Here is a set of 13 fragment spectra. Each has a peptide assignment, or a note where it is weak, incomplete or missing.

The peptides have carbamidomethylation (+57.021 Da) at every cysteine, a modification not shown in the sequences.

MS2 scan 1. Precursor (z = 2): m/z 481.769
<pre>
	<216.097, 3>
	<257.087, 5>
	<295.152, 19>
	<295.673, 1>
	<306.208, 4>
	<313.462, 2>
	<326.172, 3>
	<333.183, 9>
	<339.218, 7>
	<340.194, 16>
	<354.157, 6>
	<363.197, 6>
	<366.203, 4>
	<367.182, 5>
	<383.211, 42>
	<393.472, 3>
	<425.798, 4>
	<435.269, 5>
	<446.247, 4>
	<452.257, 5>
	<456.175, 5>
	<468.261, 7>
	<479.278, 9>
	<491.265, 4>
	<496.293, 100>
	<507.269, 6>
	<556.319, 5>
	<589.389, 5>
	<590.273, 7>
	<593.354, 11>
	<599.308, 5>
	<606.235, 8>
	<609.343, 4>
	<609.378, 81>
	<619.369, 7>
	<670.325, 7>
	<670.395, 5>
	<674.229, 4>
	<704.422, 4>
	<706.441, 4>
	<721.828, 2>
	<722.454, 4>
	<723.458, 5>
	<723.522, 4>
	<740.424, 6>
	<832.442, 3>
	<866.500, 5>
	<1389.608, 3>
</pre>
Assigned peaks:
mz,ion
383.211,y3+
496.293,y4+
609.378,y5+
722.454,y6+
295.152,y2-NH3+
479.278,y4-NH3+
326.172,a3+
435.269,LLAH internal
Likeliest peptide: [Gln->pyro-Glu]-QEILLAHR
Assignment confidence: 0.35
Runners-up: none

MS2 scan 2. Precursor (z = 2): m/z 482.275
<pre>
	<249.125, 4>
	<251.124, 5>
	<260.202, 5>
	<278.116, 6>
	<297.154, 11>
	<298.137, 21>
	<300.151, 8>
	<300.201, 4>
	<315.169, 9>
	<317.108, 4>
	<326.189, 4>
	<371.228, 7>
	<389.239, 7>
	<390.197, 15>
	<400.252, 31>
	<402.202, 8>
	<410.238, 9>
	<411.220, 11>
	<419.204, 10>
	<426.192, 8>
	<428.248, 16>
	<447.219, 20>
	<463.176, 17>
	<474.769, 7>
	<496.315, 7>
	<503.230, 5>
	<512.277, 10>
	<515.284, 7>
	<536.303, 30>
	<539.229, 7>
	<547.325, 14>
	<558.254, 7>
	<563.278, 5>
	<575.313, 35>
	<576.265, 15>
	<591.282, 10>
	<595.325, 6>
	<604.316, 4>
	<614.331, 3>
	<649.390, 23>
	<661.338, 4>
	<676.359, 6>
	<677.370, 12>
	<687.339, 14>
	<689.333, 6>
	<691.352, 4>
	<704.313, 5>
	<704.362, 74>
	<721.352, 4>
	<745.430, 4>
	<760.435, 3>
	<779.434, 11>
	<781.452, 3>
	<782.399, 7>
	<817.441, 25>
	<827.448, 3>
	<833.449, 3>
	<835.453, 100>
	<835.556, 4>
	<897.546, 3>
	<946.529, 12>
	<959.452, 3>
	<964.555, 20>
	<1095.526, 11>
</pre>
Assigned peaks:
mz,ion
260.202,y2+
389.239,y3+
536.303,y4+
649.390,y5+
835.453,y7+
315.169,b3+
428.248,b4+
575.313,b5+
704.362,b6+
817.441,b7+
371.228,y3-H2O+
760.435,y6-H2O+
297.154,b3-H2O+
298.137,b3-NH3+
410.238,b4-H2O+
411.220,b4-NH3+
687.339,b6-NH3+
400.252,a4+
547.325,a5+
447.219,GEIF internal
Likeliest peptide: KGEIFELK
Assignment confidence: 0.95
Runners-up: none
Modified residues: none; Cleavages seen: 6 of 7

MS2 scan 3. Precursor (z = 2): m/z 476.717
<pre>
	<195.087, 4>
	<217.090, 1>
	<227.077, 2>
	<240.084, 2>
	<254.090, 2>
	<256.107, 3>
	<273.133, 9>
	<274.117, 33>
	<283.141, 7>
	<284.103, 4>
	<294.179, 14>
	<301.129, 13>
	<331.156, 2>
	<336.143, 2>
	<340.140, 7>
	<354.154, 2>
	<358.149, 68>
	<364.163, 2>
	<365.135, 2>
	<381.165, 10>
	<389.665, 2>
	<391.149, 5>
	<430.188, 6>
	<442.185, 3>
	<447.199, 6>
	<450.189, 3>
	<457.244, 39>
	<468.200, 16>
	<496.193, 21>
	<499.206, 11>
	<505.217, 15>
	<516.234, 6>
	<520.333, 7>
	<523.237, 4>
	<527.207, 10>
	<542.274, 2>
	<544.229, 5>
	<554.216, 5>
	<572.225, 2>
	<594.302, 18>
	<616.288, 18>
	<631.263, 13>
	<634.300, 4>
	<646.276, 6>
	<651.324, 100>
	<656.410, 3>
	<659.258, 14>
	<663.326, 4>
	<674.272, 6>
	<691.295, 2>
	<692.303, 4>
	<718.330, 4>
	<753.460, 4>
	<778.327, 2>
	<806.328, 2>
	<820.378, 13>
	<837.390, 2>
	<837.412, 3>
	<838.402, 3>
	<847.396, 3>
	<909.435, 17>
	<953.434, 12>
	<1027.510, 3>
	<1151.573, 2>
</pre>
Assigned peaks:
mz,ion
294.179,y2+
457.244,y3+
594.302,y4+
651.324,y5+
837.412,y6+
496.193,b4+
659.258,b5+
806.328,b6+
634.300,y5-NH3+
820.378,y6-NH3+
284.103,b2-H2O+
274.117,a2+
631.263,a5+
778.327,a6+
468.200,parent-NH3++
195.087,GH internal
273.133,HY-CO internal
301.129,HY internal
358.149,GHY internal
381.165,WGH internal
505.217,GHYF internal
544.229,WGHY internal
Likeliest peptide: DWGHYFK
Assignment confidence: 0.95
Runners-up: none
Modified residues: none; Cleavages seen: 6 of 6

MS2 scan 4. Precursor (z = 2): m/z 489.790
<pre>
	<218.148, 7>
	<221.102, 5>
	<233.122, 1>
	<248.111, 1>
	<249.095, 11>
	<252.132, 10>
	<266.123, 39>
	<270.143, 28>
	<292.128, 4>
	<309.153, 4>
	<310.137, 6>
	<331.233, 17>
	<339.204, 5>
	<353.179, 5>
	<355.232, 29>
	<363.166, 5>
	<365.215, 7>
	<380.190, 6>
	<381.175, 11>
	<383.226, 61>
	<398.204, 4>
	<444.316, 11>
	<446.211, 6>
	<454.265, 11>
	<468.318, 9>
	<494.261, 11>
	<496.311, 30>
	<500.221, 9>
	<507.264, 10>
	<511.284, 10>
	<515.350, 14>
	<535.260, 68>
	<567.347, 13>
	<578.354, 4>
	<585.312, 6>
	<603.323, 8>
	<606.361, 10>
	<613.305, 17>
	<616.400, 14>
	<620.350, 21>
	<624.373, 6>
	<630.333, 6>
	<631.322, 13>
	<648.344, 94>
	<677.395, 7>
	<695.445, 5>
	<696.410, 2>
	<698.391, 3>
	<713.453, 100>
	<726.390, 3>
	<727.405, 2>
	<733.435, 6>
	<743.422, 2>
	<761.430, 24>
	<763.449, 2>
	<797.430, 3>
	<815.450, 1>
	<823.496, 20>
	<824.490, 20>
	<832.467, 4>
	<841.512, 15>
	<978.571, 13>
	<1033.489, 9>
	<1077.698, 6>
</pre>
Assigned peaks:
mz,ion
218.148,y2+
331.233,y3+
444.316,y4+
515.350,y5+
616.400,y6+
713.453,y7+
841.512,y8+
266.123,b2+
535.260,b5+
648.344,b6+
761.430,b7+
832.467,b8+
695.445,y7-H2O+
823.496,y8-H2O+
824.490,y8-NH3+
248.111,b2-H2O+
249.095,b2-NH3+
446.211,b4-H2O+
630.333,b6-H2O+
631.322,b6-NH3+
743.422,b7-H2O+
507.264,a5+
620.350,a6+
733.435,a7+
978.571,parent+
252.132,PTA-H2O internal
270.143,PTA internal
383.226,PTAI internal
398.204,QPTA internal
496.311,PTAII internal
567.347,PTAIIA internal
Likeliest peptide: HQPTAIIAK
Assignment confidence: 0.99
Runners-up: none
Modified residues: none; Cleavages seen: 8 of 8

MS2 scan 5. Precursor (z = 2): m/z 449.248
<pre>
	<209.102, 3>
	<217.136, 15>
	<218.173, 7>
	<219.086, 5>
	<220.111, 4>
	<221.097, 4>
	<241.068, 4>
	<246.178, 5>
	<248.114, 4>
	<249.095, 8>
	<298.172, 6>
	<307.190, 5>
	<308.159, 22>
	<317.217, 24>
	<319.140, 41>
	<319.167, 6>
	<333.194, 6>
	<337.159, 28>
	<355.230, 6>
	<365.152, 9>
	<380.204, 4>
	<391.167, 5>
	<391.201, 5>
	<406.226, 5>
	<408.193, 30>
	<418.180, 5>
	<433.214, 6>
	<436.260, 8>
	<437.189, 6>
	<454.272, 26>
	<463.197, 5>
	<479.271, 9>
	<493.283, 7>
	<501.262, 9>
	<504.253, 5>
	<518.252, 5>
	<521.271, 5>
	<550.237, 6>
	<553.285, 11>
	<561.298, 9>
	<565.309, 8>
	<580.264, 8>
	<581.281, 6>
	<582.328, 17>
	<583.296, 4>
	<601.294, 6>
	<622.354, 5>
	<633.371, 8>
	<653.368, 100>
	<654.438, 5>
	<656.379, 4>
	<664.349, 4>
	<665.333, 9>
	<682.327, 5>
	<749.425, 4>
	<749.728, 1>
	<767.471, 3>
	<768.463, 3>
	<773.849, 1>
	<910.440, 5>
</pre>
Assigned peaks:
mz,ion
246.178,y2+
317.217,y3+
454.272,y4+
582.328,y5+
653.368,y6+
581.281,b5+
436.260,y4-H2O+
565.309,y5-NH3+
749.425,y7-NH3+
217.136,a2+
553.285,a5+
337.159,AQH internal
408.193,AQHA internal
Likeliest peptide: MLAQHAVK
Assignment confidence: 0.85
Runners-up: none
Modified residues: none; Cleavages seen: 5 of 7

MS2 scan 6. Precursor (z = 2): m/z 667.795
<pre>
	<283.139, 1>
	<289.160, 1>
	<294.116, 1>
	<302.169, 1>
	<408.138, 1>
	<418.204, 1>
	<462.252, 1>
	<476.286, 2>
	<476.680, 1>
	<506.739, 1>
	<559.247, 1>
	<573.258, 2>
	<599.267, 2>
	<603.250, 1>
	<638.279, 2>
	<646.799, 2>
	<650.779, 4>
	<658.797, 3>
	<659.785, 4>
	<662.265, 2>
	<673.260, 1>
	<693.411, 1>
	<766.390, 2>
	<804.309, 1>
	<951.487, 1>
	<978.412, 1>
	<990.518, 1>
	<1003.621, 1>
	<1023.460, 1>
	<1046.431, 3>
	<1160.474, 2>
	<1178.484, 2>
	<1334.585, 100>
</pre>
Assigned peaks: no ion series assigned
Likeliest peptide: no confident match

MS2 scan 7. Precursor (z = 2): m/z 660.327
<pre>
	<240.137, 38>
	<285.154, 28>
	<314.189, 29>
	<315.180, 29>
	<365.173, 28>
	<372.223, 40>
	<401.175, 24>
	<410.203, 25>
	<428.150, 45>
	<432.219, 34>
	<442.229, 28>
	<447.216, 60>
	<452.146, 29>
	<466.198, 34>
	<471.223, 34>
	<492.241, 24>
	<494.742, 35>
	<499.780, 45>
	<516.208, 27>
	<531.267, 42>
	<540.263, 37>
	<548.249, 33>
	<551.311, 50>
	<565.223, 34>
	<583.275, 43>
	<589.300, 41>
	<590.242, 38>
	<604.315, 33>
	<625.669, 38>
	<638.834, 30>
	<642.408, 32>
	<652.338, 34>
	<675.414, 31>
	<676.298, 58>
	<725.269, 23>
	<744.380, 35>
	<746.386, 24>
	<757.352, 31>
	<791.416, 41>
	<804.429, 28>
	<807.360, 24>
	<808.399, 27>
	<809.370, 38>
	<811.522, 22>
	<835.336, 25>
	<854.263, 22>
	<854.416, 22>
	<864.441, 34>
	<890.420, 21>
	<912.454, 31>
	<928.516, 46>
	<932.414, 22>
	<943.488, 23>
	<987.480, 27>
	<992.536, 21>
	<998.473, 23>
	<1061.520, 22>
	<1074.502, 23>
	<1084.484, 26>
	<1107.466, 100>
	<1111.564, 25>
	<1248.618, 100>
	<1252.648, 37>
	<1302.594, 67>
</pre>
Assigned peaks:
mz,ion
551.311,y4+
998.473,y7+
1111.564,y8+
1248.618,y9+
583.275,b5+
932.414,b7+
Likeliest peptide: AHLTCWYIQK
Assignment confidence: 0.65
Runners-up: none

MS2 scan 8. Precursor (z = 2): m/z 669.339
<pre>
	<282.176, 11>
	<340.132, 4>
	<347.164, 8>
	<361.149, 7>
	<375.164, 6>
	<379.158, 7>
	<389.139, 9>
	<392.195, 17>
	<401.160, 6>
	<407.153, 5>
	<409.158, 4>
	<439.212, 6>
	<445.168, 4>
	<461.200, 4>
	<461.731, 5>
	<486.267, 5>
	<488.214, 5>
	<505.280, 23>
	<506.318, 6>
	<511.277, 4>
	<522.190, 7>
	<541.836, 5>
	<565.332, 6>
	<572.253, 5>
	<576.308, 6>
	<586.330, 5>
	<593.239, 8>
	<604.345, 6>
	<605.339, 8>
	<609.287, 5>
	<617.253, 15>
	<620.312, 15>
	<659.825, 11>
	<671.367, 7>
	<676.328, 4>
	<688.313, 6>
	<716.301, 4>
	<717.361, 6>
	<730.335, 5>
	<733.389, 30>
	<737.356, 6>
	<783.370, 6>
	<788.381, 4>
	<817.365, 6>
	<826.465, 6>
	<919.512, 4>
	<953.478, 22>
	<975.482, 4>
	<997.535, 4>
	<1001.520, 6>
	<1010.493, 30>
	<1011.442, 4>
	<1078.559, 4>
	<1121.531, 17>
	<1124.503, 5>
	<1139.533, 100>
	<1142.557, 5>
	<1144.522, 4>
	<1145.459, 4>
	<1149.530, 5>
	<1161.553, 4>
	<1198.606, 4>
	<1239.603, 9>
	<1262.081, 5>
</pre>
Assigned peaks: no ion series assigned
Likeliest peptide: unassigned

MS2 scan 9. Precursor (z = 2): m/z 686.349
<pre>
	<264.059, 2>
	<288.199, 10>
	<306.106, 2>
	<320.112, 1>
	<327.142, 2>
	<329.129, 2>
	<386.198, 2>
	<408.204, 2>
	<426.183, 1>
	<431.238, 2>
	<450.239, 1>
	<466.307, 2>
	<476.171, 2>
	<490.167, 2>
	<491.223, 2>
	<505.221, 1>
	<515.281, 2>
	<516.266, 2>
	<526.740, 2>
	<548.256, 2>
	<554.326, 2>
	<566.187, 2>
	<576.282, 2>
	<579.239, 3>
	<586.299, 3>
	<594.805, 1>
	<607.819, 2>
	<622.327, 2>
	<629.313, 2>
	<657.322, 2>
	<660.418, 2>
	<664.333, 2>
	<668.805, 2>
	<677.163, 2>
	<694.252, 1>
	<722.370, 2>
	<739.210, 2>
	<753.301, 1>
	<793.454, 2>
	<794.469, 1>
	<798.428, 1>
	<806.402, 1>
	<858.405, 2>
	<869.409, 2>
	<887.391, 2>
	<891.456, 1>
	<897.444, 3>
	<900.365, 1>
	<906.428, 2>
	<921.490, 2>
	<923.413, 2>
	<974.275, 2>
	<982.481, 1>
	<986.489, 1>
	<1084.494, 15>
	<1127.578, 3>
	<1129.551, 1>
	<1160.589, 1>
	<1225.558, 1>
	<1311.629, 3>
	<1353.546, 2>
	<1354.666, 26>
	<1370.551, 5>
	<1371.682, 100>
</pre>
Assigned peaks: no ion series assigned
Likeliest peptide: unidentified

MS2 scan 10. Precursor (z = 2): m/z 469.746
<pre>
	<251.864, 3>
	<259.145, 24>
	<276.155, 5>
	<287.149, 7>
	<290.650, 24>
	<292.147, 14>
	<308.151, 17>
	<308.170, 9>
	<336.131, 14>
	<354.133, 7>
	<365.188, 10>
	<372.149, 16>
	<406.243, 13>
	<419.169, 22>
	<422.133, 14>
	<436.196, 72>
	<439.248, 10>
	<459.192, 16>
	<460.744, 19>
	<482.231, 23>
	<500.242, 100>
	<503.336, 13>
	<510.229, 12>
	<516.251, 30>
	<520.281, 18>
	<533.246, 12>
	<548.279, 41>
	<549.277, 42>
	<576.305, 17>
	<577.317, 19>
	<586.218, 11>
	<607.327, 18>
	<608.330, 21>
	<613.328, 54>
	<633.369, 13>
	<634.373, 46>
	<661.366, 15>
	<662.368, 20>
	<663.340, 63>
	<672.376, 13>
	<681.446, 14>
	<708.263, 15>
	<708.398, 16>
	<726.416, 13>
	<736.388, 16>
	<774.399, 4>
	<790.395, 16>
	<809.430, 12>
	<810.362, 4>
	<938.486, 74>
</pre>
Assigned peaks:
mz,ion
276.155,y2+
500.242,y4+
613.328,y5+
726.416,y6+
439.248,b4+
576.305,b5+
663.340,b6+
482.231,y4-H2O+
708.398,y6-H2O+
809.430,y7-H2O+
460.744,parent-H2O++
938.486,parent+
Likeliest peptide: [Gln->pyro-Glu]-QTLLHSEK
Assignment confidence: 0.70
Runners-up: none

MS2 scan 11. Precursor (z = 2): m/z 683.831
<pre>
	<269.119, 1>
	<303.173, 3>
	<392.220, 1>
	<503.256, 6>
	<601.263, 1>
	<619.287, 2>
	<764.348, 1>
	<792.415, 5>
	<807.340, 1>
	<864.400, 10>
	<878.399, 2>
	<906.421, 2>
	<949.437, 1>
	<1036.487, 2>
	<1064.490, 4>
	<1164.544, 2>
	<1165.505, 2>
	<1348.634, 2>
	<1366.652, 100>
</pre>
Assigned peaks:
mz,ion
303.173,y2+
503.256,y4+
864.400,b8+
1064.490,b10+
1036.487,a10+
1366.652,parent+
Likeliest peptide: MSKMSNGKAEQR
Assignment confidence: 0.30
Runners-up: none

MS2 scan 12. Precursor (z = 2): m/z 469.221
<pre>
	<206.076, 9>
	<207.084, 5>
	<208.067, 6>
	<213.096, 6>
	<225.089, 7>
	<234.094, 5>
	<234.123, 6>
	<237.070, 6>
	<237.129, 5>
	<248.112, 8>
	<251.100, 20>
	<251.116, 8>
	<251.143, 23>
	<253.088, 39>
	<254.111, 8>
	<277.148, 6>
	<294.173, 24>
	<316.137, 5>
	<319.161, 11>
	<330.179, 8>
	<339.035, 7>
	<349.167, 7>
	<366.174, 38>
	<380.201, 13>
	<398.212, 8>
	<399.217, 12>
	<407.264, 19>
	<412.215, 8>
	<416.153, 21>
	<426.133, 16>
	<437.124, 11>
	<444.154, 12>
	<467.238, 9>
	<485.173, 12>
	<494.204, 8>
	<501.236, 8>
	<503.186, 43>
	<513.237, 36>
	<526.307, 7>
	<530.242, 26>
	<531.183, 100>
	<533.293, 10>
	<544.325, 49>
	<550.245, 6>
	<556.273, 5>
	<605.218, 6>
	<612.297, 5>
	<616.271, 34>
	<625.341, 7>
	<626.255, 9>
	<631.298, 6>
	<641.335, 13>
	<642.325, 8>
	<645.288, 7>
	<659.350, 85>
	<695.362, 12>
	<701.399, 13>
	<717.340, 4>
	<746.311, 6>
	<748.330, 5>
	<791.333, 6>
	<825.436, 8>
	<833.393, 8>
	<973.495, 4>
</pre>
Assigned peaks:
mz,ion
407.264,y3+
544.325,y4+
659.350,y5+
330.179,y5++
531.183,b4+
791.333,b6+
641.335,y5-H2O+
642.325,y5-NH3+
626.255,b5-H2O+
251.100,a2+
503.186,a4+
366.174,DHL internal
416.153,YDH internal
Likeliest peptide: DYDHLFK
Assignment confidence: 0.55
Runners-up: none

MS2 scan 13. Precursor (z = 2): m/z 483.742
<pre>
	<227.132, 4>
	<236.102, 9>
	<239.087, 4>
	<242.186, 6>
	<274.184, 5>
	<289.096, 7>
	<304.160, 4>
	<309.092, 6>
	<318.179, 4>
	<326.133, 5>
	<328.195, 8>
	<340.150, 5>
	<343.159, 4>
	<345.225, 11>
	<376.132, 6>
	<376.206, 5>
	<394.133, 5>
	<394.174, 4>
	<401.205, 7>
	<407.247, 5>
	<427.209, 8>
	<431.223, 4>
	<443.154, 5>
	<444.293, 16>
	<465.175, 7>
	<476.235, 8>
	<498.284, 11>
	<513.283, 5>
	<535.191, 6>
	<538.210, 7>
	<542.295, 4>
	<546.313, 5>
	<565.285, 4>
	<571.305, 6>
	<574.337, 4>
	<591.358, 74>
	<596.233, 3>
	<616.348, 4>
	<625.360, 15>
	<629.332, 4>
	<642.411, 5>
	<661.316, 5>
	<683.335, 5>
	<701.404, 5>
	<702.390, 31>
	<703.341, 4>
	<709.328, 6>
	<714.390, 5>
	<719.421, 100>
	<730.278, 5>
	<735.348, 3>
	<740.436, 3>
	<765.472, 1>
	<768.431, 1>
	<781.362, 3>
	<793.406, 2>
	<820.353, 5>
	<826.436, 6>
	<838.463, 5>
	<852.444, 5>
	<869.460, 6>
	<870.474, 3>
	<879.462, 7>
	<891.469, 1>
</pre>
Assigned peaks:
mz,ion
274.184,y2+
345.225,y3+
444.293,y4+
591.358,y5+
719.421,y6+
879.462,y7+
376.132,b3+
328.195,y3-NH3+
574.337,y5-NH3+
702.390,y6-NH3+
289.096,CQ internal
318.179,FVA internal
Likeliest peptide: SCQFVAVR
Assignment confidence: 0.95
Runners-up: none
Modified residues: only the fixed ones; Cleavages seen: 6 of 7

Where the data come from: The sample derives from Mus musculus. Proteins were proteolysed with trypsin. Measurements were performed with timsTOF Pro as the instrument. These are deconvoluted peaks, so an ion of higher charge, the precursor included, can appear at its 1+ m/z.